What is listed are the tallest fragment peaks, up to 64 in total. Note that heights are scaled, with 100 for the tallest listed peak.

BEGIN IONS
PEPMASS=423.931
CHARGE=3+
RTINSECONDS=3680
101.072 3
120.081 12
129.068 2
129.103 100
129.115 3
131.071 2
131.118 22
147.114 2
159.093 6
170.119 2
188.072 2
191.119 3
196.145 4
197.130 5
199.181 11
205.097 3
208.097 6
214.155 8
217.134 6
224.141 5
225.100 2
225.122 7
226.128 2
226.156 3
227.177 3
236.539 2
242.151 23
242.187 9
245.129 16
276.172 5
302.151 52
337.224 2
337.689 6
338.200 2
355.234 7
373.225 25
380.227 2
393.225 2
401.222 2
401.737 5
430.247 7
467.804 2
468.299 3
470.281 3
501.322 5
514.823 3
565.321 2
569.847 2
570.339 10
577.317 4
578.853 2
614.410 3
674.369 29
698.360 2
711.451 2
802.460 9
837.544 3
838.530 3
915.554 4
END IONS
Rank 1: LQLLKPFKPW (99%)
Mods: none
Chemical formula: C65H100N14O12
Theoretical neutral mass: 1268.7645 Da
Cleavages seen: 9 of 9
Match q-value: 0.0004
Source protein: Aconitate hydratase, mitochondrial (ACO1, P19414)
Organism: Saccharomyces cerevisiae
Order not fixed by the main ion series: none
Peaks accounted for:
101.072,imm. Q
120.081,imm. F
159.093,imm. W
199.181,internal LL-CO
205.097,y1
214.155,a2
217.134,internal PF-CO
224.141,b2-H2O
225.122,b2-NH3
226.156,internal KP
227.177,internal LL
242.151,b2
242.187,internal LK
245.129,internal PF
276.172,internal FK
302.151,y2
337.224,b3-H2O
337.689,y5++
355.234,b3
373.225,internal KPF
393.225,y6-NH3++
401.737,y6++
430.247,y3
470.281,internal PFKP
501.322,internal KPFK
514.823,y8++
570.339,y9-NH3++
577.317,y4
578.853,y9++
674.369,y5
802.460,y6
915.554,y7

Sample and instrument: The biological material was derived from Saccharomyces cerevisiae. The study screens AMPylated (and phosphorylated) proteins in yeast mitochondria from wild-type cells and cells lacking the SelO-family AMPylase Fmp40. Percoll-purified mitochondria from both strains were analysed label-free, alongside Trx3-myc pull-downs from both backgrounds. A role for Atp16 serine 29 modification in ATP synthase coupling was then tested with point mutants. Sample details: material: mitochondria; genotype: wild type; method: Orbitrap Exploris 480, DDA positive mode. The enzyme used for digestion was trypsin. These are HCD spectra.